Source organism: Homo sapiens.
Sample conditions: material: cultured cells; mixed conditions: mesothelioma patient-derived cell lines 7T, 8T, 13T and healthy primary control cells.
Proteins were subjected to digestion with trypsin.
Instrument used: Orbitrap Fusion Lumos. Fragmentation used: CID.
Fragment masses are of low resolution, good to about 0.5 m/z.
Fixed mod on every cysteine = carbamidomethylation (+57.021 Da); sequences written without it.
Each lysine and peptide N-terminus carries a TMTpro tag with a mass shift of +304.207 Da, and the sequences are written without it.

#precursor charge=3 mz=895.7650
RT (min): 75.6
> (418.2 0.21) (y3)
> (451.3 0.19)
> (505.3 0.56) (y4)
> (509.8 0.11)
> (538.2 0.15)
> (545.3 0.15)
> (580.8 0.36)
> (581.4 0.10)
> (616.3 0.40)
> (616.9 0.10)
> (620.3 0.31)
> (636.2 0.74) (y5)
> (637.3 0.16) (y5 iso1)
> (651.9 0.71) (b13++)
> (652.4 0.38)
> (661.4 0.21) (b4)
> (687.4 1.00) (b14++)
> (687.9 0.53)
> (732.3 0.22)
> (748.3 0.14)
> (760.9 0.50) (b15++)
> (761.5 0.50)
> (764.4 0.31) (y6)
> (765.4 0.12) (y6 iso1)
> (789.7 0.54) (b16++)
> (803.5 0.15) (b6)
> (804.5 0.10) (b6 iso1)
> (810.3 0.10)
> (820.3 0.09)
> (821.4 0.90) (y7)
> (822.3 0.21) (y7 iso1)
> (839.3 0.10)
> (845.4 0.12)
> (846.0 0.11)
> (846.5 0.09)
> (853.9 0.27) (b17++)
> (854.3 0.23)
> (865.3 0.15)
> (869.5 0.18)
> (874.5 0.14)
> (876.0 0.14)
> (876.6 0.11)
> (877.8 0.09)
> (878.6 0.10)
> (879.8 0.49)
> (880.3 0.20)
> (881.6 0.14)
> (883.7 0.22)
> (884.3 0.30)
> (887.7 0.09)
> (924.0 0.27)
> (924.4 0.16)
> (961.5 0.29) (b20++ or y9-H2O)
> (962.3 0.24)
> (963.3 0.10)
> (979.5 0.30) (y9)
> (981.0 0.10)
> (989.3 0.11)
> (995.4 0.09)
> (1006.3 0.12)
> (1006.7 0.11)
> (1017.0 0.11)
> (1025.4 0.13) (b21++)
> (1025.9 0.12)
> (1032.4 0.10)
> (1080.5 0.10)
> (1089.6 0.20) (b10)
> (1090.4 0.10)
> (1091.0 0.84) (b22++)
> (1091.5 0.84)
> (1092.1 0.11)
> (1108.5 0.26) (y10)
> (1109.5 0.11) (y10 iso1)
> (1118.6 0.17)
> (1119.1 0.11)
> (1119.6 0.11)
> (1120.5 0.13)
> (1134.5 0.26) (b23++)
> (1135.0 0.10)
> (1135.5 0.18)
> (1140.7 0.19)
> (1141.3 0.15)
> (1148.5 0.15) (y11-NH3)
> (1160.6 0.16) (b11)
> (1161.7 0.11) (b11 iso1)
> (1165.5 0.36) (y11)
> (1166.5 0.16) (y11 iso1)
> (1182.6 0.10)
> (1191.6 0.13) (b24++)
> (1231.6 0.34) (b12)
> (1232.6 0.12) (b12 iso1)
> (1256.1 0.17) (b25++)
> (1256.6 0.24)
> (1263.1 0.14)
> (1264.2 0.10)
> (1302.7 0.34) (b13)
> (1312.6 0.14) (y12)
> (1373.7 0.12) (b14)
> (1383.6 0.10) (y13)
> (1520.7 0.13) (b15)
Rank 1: GEAVAASGAAAAAAFGESAGQMSNER - 99%
Mods: only the fixed ones | Calculated monoisotopic mass: 2684.2785 Da | Bond coverage: 17 of 25 | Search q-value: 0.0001 | From protein: Protein FAM177A1 (FAM177A1, Q8N128) | Protein positions: 12-37 | Residues whose order the peaks leave open: G1-V4, S7-A10, S18-A19